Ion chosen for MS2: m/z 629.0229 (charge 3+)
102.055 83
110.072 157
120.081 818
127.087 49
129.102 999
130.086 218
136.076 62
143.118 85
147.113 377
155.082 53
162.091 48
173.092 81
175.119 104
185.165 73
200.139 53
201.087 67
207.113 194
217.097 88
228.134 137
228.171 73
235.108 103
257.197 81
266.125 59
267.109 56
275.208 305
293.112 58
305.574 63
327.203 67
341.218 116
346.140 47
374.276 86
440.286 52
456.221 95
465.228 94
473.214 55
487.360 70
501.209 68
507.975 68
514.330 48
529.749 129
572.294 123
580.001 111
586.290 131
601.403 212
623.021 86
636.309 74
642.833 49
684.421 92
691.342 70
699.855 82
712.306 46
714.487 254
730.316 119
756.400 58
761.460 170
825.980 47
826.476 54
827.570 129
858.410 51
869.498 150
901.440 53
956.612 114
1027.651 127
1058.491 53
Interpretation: FSEHQTKAEILNLVKK
Estimated confidence: firm, 99%
Alternative assignments: n/a
Modifications: none; Theoretical neutral mass: 1884.0469 Da; Intensity explained: 89%; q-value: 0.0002; Observed mass: 1884.047 Da
Annotation: {"102.055": "immonium E", "110.072": "immonium H", "120.081": "immonium F", "129.102": "y1-H2O", "130.086": "y1-NH3", "147.113": "y1", "173.092": "int(AE-CO)", "200.139": "int(KA)", "201.087": "int(AE)", "207.113": "a2", "217.097": "b2-H2O", "228.134": "int(LN)", "228.171": "int(VK)", "235.108": "b2", "257.197": "y2-H2O", "266.125": "int(HQ)", "267.109": "int(EH)", "275.208": "y2", "327.203": "int(NLV)", "341.218": "int(ILN)", "346.140": "b3-H2O", "374.276": "y3", "440.286": "int(LNLV)", "456.221": "b8-H2O²⁺", "465.228": "b8²⁺", "473.214": "a4", "487.360": "y4", "501.209": "b4", "507.975": "y13³⁺", "514.330": "y9²⁺", "529.749": "b9²⁺", "580.001": "y15³⁺", "586.290": "b10²⁺", "601.403": "y5", "623.021": "parent-H2O³⁺", "642.833": "b11²⁺", "684.421": "y12-NH3²⁺", "691.342": "b12-NH3²⁺", "699.855": "b12²⁺", "712.306": "b6-H2O", "714.487": "y6", "730.316": "b6", "756.400": "b13²⁺", "761.460": "y13²⁺", "825.980": "y14²⁺", "826.476": "y14²⁺ M+1", "827.570": "y7", "858.410": "b7", "869.498": "y15²⁺", "956.612": "y8", "1027.651": "y9", "1058.491": "b9"}

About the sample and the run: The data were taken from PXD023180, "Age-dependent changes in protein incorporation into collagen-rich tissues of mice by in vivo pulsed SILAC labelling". Material from Mus musculus was analysed. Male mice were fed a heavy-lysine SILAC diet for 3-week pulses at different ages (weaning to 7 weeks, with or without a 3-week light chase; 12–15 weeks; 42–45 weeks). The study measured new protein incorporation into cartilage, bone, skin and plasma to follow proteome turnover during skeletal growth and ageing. The sample: treatment: pulsed SILAC heavy lysine diet. Proteins were subjected to digestion with trypsin. Ions fragmented via HCD.